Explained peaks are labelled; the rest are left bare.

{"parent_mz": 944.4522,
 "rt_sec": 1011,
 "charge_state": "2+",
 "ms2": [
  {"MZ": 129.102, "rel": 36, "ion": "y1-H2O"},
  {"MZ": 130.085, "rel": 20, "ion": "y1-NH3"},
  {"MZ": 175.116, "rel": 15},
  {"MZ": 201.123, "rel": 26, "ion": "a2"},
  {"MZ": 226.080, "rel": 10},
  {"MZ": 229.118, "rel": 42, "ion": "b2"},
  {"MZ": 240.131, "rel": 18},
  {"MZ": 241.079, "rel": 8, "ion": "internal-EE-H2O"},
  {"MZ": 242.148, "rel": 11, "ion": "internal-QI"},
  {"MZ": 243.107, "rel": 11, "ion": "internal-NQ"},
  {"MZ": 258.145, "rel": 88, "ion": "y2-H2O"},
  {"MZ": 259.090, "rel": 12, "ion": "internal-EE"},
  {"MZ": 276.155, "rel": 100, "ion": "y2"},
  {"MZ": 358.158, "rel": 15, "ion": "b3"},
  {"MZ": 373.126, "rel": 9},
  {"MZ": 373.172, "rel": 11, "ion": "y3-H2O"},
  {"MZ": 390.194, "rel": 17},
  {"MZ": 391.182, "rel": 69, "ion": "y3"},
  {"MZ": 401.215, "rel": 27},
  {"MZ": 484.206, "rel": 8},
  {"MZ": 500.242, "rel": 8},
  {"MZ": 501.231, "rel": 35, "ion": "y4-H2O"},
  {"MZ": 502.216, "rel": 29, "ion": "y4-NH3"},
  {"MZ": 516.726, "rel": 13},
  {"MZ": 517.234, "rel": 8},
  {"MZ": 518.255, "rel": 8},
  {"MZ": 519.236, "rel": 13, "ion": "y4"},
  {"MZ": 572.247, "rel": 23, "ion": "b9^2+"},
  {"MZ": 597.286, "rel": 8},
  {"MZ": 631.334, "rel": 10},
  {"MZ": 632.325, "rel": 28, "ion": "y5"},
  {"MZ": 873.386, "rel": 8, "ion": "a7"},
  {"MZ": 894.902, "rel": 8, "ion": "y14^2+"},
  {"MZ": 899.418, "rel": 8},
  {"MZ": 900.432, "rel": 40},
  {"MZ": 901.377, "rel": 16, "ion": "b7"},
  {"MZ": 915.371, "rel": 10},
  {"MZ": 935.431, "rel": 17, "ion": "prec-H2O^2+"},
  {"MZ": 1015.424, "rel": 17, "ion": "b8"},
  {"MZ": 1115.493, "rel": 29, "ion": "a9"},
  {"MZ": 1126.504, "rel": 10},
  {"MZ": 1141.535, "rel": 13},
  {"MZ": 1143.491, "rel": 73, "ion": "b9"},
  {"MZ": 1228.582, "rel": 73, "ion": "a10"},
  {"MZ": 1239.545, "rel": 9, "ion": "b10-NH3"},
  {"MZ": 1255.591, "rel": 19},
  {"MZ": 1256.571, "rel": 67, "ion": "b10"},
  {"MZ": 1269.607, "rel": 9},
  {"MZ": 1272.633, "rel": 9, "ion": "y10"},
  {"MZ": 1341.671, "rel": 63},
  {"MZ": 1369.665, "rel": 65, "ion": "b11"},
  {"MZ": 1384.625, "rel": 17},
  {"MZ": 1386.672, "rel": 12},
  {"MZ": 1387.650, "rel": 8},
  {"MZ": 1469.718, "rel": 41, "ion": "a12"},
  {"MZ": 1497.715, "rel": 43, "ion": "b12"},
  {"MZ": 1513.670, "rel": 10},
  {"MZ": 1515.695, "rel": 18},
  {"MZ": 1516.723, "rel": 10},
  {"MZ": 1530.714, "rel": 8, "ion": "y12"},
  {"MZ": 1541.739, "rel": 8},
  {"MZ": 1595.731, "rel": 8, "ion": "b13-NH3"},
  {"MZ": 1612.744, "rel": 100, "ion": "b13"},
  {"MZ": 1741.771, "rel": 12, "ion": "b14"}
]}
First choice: VEEEEERNQILQN(deam)EK (prob. 99%)
Modified residues: deamidation on N13
Precursor error: +2.2 ppm
Matched intensity: 74%
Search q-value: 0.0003
From protein: Myosin-10 (Myh10, Q61879)
Position in protein: 931-945
Order taken from the database: E6-R7

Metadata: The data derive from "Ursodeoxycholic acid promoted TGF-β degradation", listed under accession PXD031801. Taxon: Mus musculus. Protease: trypsin. Fragmentation was carried out by HCD, with Orbitrap Fusion Lumos as the instrument.